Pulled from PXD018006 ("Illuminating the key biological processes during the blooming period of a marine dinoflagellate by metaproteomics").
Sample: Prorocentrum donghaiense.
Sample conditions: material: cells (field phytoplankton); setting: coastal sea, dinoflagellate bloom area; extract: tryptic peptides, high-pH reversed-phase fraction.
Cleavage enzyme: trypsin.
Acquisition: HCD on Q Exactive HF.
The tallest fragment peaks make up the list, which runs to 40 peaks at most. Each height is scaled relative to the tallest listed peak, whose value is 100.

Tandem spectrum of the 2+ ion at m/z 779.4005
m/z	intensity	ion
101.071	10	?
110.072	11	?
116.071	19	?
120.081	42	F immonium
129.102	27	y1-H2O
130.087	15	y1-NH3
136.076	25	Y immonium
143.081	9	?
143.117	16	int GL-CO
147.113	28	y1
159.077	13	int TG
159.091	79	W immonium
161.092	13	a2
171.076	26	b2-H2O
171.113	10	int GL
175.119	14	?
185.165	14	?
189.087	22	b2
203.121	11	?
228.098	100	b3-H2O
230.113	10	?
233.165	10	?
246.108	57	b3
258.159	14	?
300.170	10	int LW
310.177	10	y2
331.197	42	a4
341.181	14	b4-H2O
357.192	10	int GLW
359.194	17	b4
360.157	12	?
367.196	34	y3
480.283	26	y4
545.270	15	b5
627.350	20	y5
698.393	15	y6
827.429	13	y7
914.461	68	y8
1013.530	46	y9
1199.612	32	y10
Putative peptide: STGLWVSEAFLGYK (very strong)
Chemical formula: C74H108N16O21; Precursor mass error: -0.7 ppm; Cleavages seen: 12 of 13; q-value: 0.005; Protein match: HTH OST-type domain-containing protein (PCOR1329_LOCUS72753, A0ABN9X296); Position in protein: 296-309; Observed mass: 1556.786 Da